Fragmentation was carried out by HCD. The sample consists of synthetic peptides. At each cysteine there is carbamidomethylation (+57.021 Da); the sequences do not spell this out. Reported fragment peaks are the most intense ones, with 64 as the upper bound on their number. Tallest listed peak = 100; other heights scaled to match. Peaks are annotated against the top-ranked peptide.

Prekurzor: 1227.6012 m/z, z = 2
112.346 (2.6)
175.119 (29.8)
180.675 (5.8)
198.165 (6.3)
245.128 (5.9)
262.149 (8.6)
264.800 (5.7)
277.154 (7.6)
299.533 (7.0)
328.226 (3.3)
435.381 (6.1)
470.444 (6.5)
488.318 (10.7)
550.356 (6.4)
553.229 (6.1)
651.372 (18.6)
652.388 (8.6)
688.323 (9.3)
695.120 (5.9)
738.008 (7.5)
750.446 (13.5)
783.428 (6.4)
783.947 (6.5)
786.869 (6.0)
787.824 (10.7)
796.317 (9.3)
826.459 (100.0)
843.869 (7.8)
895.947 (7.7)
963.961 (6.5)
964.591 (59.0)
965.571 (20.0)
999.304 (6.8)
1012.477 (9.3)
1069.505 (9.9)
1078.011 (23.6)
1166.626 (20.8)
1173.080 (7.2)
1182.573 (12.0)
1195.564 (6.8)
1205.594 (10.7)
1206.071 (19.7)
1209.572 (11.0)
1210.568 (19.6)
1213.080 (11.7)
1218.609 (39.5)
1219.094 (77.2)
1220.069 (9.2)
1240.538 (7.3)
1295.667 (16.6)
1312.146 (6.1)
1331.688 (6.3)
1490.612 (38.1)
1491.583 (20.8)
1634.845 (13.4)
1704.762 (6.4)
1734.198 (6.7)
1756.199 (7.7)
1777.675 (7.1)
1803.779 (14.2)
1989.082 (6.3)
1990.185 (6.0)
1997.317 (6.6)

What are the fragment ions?
175.119 y1
262.149 y2
488.318 y4
651.372 y5
750.446 y6
964.591 y8
1166.626 y10
1295.667 y11
826.459 y14++
963.961 y16++
1078.011 y18++
1490.612 b13
796.317 b14++
1704.762 b15
1803.779 b16
245.128 y2-NH3
1634.845 y14-NH3
1012.477 y17-NH3++
1069.505 y18-NH3++
787.824 b14-NH3++
843.869 b15-H2O++
1218.609 prec-H2O++
1219.094 prec-NH3++
277.154 internal YL

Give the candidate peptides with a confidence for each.
GLENNCDSLRESDTIVYLLSR [near certain]

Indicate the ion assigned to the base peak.
The ion at m/z 826.459 is y14++, corresponding to the last 14 residues (SLRESDTIVYLLSR), charge 2+.

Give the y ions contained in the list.
y1, y2, y4, y5, y6, y8, y10, y11, y14, y16 and y18.

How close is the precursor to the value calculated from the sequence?
The calculated m/z is 1227.6001, so the error is +0.9 ppm.

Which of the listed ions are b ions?
b13, b14, b15 and b16.